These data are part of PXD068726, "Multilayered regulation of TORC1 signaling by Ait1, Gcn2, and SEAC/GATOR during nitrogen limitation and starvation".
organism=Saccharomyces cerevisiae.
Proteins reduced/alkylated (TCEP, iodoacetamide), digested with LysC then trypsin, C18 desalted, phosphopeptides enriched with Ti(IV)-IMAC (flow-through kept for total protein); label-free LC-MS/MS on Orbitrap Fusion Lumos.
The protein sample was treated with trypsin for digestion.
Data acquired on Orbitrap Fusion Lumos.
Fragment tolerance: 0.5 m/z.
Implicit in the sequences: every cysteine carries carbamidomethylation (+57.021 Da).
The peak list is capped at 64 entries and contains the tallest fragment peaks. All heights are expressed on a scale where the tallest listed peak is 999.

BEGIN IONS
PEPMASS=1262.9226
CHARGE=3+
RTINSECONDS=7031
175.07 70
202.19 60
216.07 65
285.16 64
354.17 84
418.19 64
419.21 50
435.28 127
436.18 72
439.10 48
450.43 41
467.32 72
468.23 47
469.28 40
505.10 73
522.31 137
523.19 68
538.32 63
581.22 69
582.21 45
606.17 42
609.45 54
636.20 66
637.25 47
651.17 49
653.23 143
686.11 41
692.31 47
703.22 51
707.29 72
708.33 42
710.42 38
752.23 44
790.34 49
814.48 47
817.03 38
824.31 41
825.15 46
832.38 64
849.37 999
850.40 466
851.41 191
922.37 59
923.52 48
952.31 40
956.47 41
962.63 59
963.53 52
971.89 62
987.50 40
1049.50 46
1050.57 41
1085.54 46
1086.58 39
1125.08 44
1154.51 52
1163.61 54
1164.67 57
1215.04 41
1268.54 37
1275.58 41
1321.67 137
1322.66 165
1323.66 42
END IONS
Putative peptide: RQS[+79.9663]LAATNYSSNFSSLNSNTNQGTNSIPVMSPYR 0.98
Modifications: phosphorylation on S3
Chemical formula: C155H245N48O59PS
Share of listed intensity explained: 60%
Backbone bonds with an ion: 12 of 33
Neutral mass: 3785.746 Da
Fragment assignments:
849.37  y7
850.40  y7 13C
653.23  y5
522.31  y4
1321.67  y12
435.28  y3
354.17  b3-H3PO4 or b6++
707.29  b6
467.32  b4-H3PO4
175.07  y1
581.22  b11-H3PO4++
418.19  y3-NH3
832.38  y7-NH3
285.16  b2
538.32  b5-H3PO4
922.37  b8
1163.61  y10
1154.51  b10-H2O
790.34  b7-H2O
1049.50  y9
1085.54  b9
708.33  b6 13C
1275.58  b12-H3PO4
824.31  b8-H3PO4
987.50  b9-H3PO4
1086.58  b9 13C
710.42  b7-H3PO4